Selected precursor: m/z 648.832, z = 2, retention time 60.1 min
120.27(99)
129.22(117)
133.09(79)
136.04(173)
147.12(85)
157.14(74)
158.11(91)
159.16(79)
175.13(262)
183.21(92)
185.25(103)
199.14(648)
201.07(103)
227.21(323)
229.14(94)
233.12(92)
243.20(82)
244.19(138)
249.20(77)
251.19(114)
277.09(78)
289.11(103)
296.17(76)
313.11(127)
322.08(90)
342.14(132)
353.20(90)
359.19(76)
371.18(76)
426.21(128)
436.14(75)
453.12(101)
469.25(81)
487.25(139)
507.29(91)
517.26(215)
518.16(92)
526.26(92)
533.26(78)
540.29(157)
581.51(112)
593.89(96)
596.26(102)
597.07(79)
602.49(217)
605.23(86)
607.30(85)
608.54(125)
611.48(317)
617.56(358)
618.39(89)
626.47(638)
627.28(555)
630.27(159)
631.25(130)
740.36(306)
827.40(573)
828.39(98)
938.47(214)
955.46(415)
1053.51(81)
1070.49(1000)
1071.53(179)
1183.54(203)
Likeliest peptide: ILDQSISSFMR
Confidence: 99%
Theoretical neutral mass: 1295.6544 Da
Share of listed intensity explained: 50%
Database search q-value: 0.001
From protein: Sulfotransferase 1C2 (SULT1C2, O00338)
Position in protein: 248-258
Termini: one end was not made by the enzyme
Fragment ions: y1 (175.13), y3 (453.12), y4 (540.29), y5 (627.28), y6 (740.36), y6++ (371.18), y7 (827.40), y8 (955.46), y9 (1070.49), y10 (1183.54), b2 (227.21), b3 (342.14), y1-H2O (157.14), y1-NH3 (158.11), y2-NH3 (289.11), y3-NH3 (436.14), y8-NH3 (938.47), y9-NH3 (1053.51), a2 (199.14), y7 M+1 (828.39), y9 M+1 (1071.53)

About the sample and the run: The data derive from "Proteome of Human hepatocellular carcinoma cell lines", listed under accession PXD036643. This one is from Homo sapiens. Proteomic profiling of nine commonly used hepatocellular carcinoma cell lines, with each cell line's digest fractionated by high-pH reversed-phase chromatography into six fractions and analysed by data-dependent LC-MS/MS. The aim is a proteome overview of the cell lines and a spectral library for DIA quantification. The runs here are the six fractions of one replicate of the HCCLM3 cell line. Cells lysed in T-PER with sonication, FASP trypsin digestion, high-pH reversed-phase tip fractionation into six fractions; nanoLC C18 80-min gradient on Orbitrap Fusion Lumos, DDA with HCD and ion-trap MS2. Experimental condition: run type: fraction series; strain: HCCLM3; material: cultured cells; health: hepatocellular carcinoma; medium: DMEM with 10% fetal bovine serum; extract: whole-cell lysate tryptic peptides, high-pH reversed-phase fractionated; fraction: 1. Digestion enzyme: trypsin. Method used for fragmentation: HCD. MS2 resolution: low (0.5 m/z tolerance).